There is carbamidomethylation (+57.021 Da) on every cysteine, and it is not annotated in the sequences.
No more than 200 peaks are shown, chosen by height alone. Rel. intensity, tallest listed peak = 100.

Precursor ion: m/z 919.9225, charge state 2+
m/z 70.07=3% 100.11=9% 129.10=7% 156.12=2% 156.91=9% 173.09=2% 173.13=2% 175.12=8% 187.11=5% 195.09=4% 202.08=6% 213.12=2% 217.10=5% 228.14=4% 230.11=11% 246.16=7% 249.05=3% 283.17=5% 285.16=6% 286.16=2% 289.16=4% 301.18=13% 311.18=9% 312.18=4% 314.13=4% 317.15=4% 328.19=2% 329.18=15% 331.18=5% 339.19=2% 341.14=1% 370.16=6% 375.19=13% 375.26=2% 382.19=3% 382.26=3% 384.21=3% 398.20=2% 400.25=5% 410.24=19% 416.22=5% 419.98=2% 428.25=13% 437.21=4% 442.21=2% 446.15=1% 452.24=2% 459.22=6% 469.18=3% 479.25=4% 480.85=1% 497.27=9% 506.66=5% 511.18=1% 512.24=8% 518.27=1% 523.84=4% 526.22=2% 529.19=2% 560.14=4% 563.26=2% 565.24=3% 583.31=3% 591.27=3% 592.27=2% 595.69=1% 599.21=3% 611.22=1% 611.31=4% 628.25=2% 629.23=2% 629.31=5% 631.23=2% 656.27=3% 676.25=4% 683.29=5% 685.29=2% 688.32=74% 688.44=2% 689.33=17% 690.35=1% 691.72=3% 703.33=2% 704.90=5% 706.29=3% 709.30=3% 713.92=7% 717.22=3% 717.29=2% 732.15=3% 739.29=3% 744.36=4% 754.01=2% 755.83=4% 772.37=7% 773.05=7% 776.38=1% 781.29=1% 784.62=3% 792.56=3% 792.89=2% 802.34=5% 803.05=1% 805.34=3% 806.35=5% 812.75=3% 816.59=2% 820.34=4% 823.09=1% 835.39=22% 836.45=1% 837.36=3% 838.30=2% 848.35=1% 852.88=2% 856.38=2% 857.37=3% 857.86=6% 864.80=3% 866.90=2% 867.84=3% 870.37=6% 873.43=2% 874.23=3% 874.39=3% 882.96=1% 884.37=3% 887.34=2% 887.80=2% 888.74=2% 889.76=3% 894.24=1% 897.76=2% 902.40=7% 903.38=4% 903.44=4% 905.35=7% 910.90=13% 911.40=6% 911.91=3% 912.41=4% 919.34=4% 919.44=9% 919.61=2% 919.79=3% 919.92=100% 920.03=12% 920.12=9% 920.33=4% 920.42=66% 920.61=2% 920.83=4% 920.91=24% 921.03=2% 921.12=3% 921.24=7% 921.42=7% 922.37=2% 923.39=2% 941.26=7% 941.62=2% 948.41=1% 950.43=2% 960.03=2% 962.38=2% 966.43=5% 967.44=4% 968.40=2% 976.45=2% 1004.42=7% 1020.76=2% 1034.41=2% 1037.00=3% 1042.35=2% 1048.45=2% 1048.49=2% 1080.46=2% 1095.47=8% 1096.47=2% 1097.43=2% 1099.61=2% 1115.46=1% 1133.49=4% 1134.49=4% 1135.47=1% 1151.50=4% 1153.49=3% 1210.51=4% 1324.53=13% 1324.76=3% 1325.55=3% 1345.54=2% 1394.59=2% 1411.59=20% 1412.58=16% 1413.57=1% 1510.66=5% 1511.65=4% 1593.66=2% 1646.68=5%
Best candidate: VGATVSNDEMFPDTEAR, probability 99%
Modified residues: none
Chemical formula: C76H119N21O30S
Calculated monoisotopic mass: 1837.8152 Da
Bond coverage: 14 of 16
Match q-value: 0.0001
Source protein: 4-aminobutyrate aminotransferase (gabT, I3R6J3)
Location: 295-311
Organism: Haloferax mediterranei
Observed mass: 1837.830 Da
Annotated peaks:
- 175.12: y1
- 246.16: y2
- 375.19: y3
- 591.27: y5
- 688.32: y6
- 835.39: y7
- 966.43: y8
- 1095.47: y9
- 1210.51: y10
- 1324.53: y11
- 1411.59: y12
- 706.29: y12^2
- 1510.66: y13
- 755.83: y13^2
- 806.35: y14^2
- 870.37: y16^2
- 228.14: b3
- 329.18: b4
- 428.25: b5
- 629.31: b7
- 744.36: b8
- 1004.42: b10
- 1151.50: b11
- 1593.66: b15
- 459.22: y4-NH3
- 948.41: y8-H2O
- 311.18: b4-H2O
- 410.24: b5-H2O
- 497.27: b6-H2O
- 611.31: b7-H2O
- 856.38: b9-NH3
- 1133.49: b11-H2O
- 1134.49: b11-NH3
- 1646.68: b16-H2O
- 301.18: a4
- 400.25: a5
- 910.90: parent-H2O^2
- 919.92: parent^2
- 202.08: internal SN
- 314.13: internal PDT
- 70.07: Imm-P
- 312.18: b4-H2O iso1
- 592.27: y5 iso1
- 689.33: y6 iso1
- 911.40: parent-H2O^2 iso1
- 911.91: parent-H2O^2 iso2
- 912.41: parent-H2O^2 iso3
- 967.44: y8 iso1
- 1096.47: y9 iso1
- 1511.65: y13 iso1

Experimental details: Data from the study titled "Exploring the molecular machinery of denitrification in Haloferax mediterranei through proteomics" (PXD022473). Origin (species): Haloferax mediterranei ATCC 33500. Membrane pellet solubilised with Triton X-100, enriched by DEAE-Sepharose then Q-Sepharose; TCA precipitation, reduction, alkylation, trypsin in-solution digestion, C18 desalting; Agilent 1290 LC with AdvanceBio peptide mapping column, 6550 QTOF, positive ESI, Auto MS/MS top 20. Sample details: strain: R-4 (ATCC 33500); material: membrane fraction (detergent micelles); genotype: wild type; treatment: anaerobic with 50 mM nitrate (denitrifying); time: 6 days anaerobic incubation; medium: 20% salt water with 0.5% yeast extract; extract: Triton X-100 solubilised membrane proteins; method: reversed-phase peptide LC, positive ESI QTOF, Auto MS/MS. Cleaved with trypsin. Acquired with CID fragmentation.